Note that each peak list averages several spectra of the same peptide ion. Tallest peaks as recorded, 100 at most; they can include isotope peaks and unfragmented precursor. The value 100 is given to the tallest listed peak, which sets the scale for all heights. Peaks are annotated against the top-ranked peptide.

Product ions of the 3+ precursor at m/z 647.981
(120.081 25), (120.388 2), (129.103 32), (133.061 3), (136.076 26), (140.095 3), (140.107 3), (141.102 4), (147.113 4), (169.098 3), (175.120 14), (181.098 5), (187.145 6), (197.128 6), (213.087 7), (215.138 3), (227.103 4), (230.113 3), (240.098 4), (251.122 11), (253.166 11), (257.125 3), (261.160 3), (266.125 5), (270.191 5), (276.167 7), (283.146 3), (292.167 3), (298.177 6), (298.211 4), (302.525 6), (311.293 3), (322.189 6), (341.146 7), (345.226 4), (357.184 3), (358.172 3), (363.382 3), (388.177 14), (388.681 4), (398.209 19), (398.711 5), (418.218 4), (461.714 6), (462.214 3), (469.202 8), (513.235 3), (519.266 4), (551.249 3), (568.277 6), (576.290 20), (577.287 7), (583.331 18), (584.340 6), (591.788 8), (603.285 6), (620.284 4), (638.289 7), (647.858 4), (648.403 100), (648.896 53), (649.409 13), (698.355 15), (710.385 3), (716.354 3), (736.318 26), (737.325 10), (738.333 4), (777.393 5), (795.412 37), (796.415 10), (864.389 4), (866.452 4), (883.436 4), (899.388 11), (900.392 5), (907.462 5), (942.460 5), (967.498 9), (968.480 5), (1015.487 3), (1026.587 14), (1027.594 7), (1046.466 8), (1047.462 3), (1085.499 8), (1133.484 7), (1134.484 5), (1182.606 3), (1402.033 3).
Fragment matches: 175.120 = y1 +R; 181.098 = y2^2+ +W; 418.218 = y3 +G; 519.266 = y4 +T; 576.290 = y5 +G; 736.318 = y6 +C(cam); 899.388 = y7 +Y; 1046.466 = y8 +F; 1133.484 = y9 +S; 710.385 = b6; 283.146 = b5-17^2+; 341.146 = int. PDQ; 469.202 = int. PDQQ; 568.277 = int. PDQQV; 120.081 = F immonium; 136.076 = Y immonium; 577.287 = y5 M+1; 737.325 = y6 M+1; 738.333 = y6 M+2; 900.392 = y7 M+1; 1047.462 = y8 M+1; 1134.484 = y9 M+1
Top candidate: IKPDQQVSFYC(cam)GTGWR
ID confidence: 99%
Formula: C87H128N24O25S
Calculated monoisotopic mass: 1940.9203 Da
Share of listed intensity explained: 26%
Bonds covered: 10 of 15
Order taken from the database: I1-Q6

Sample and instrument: Species: Escherichia coli. Peptides were fragmented with HCD.